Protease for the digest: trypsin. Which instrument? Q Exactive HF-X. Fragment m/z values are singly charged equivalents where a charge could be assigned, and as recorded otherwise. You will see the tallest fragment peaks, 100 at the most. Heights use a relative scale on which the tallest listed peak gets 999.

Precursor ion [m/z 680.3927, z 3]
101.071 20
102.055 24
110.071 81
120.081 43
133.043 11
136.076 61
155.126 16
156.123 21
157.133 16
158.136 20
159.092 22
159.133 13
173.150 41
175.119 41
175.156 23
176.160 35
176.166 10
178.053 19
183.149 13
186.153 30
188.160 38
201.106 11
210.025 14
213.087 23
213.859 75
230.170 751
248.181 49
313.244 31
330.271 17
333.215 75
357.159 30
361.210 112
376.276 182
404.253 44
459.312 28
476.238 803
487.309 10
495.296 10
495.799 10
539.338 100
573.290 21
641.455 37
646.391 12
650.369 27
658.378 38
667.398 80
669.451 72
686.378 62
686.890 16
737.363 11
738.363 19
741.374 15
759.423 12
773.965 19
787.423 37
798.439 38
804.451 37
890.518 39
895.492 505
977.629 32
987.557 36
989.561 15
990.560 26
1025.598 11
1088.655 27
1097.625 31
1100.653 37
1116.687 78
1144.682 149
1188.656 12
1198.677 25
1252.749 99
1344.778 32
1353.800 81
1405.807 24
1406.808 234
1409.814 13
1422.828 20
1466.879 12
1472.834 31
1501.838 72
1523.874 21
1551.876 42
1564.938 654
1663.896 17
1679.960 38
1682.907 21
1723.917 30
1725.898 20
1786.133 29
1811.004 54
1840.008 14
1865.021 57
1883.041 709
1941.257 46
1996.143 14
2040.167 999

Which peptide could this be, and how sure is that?
[+229.1629]-MDPLTK[+229.1629]PMQYK[+229.1629] (confident)

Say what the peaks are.
376.276 = y1, 539.338 = y2, 667.398 = y3, 798.439 = y4, 895.492 = y5, 1252.749 = y6, 1353.800 = y7, 1466.879 = y8, 361.210 = b1, 476.238 = b2, 573.290 = b3, 686.378 = b4, 787.423 = b5, 1144.682 = b6, 686.890 = b8^2+, 1663.896 = b10, 650.369 = y3-17, 333.215 = a1, 658.378 = a4, 759.423 = a5, 1116.687 = a6, 357.159 = internal-PMQ, 669.451 = internal-PLTK[+229.1629], 101.071 = immonium Q, 136.076 = immonium Y, 230.170 = tag ion

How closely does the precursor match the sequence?
By calculation the m/z is 680.3927, which means an error of -0.1 ppm.

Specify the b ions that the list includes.
b1, b2, b3, b4, b5, b6, b8 and b10.

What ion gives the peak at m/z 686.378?
At m/z 686.378 the ion is b4, which denotes the first 4 residues (MDPL), charge 1+.

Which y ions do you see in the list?
y1, y2, y3, y4, y5, y6, y7 and y8.